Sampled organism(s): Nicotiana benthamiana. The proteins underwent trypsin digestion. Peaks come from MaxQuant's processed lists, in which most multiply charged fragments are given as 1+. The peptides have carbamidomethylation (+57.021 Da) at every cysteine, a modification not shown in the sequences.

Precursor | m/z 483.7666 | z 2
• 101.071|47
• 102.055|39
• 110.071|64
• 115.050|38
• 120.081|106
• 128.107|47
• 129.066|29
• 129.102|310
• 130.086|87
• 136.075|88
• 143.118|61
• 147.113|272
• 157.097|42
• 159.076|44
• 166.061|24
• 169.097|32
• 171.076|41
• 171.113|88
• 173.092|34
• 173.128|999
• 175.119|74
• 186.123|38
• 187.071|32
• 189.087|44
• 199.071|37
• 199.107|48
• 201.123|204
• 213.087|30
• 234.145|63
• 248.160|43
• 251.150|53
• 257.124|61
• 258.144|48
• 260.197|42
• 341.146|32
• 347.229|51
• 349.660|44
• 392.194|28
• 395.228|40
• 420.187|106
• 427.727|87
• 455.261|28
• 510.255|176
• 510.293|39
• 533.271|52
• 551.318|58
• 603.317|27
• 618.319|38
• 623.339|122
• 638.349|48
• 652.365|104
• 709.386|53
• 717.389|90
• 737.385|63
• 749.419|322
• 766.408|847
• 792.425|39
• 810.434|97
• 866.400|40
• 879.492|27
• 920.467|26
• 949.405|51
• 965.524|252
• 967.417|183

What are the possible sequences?
SLGAQYISK - confident

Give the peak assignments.
101.071: imm Q | 129.066: int GA | 129.102: y1-H2O | 130.086: y1-NH3 | 136.075: imm Y | 143.118: int LG-CO | 147.113: y1 | 171.113: int LG | 173.128: a2 | 201.123: b2 | 234.145: y2 | 257.124: int GAQ | 258.144: b3 | 347.229: y3 | 420.187: int GAQY | 510.293: y4 | 638.349: y5 | 709.386: y6 | 766.408: y7 | 879.492: y8

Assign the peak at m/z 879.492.
That's y8 at m/z 879.492, in other words the last 8 residues (LGAQYISK), charge 1+.

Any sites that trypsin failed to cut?
Zero.

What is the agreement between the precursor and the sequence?
Taking 483.7664 as the calculated m/z, the error equals +0.5 ppm.

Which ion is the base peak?
The signal at m/z 173.128 is annotated a2: the first 2 residues (SL), charge 1+, minus CO.